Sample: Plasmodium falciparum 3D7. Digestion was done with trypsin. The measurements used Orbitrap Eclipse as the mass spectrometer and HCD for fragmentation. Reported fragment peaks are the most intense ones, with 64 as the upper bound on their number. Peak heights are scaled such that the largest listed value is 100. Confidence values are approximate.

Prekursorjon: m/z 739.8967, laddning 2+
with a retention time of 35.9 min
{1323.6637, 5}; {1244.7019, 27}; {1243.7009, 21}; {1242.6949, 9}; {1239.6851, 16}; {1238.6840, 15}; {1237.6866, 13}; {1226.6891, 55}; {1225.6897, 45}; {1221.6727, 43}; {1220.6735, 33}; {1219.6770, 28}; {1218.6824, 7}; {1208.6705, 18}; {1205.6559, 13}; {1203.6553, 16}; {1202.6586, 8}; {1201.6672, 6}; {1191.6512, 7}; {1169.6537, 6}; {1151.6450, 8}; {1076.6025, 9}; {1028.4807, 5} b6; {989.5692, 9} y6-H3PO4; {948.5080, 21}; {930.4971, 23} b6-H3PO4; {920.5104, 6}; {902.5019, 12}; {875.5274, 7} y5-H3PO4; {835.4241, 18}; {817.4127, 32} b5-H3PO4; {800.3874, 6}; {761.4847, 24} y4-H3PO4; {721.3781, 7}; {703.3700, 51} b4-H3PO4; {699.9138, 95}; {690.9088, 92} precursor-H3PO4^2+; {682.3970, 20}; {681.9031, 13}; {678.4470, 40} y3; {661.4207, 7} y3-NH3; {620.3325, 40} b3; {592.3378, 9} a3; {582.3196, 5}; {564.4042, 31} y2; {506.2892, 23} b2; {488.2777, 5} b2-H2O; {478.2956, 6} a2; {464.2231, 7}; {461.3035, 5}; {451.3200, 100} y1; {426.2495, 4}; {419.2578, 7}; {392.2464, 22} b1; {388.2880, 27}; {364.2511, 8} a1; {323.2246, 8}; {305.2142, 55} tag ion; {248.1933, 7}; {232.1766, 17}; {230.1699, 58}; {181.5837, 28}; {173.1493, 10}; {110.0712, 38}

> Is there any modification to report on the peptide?
Yes. To be listed: a TMTpro tag on the N-terminus, phosphorylation on T4 and a TMTpro tag on K7.

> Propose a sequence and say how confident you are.
1) (+304.21)-SNNT(+79.97)NIK(+304.21)	99%

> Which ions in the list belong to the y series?
y1, y2 and y3.

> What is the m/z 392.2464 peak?
Assignment for m/z 392.2464: b1, i.e. the first residue (S), charge 1+.

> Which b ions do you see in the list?
b1, b2, b3 and b6.